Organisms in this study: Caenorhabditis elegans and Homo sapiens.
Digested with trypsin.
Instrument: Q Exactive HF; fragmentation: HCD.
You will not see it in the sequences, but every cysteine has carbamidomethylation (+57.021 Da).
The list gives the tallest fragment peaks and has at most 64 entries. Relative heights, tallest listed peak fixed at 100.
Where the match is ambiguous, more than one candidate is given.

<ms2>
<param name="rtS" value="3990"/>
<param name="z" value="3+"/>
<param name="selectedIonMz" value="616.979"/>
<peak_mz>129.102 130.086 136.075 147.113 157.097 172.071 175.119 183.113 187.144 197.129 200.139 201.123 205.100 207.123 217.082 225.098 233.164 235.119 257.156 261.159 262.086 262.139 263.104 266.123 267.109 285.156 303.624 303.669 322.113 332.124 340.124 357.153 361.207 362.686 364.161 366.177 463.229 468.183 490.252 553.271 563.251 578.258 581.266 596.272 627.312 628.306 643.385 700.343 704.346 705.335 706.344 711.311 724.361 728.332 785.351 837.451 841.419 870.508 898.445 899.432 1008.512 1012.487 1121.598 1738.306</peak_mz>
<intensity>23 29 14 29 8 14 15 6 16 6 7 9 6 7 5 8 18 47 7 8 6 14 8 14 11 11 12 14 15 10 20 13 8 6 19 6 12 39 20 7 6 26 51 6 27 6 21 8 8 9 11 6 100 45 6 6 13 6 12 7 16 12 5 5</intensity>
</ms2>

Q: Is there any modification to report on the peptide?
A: No, nothing to report.

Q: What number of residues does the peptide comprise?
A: 16 residues long.

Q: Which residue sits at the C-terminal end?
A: K (lysine).

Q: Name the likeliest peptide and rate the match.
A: DSHQLFIGNLPHEVDK
Assignment confidence: 99%

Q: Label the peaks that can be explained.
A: 129.10: y_1-H2O | 130.09: y_1-NH3 | 147.11: y_1 | 172.07: GN internal | 207.12: PH-CO internal | 225.10: SH internal | 233.16: LF-CO internal | 235.12: PH internal | 261.16: LF internal | 262.14: y_2 | 266.12: HQ internal | 267.11: HE internal | 285.16: IGN internal | 322.11: b_3-H2O | 340.12: b_3 | 361.21: y_3 | 362.69: y_6^2 | 364.16: PHE internal | 366.18: HEV internal | 463.23: PHEV internal | 468.18: b_4 | 490.25: y_4 | 553.27: a_5 | 563.25: b_5-H2O | 578.26: PHEVD internal | 581.27: b_5 | 627.31: y_5 | 700.34: a_6 | 706.34: y_6-H2O | 711.31: b_6-NH3 | 724.36: y_6 | 728.33: b_6 | 837.45: y_7 | 841.42: b_7 | 898.45: b_8 | 1008.51: y_9 | 1012.49: b_9 | 1121.60: y_10

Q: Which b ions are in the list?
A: b3, b4, b5, b6, b7, b8 and b9.

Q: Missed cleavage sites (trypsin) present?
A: It has none.

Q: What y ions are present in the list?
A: y1, y2, y3, y4, y5, y6, y7, y9 and y10.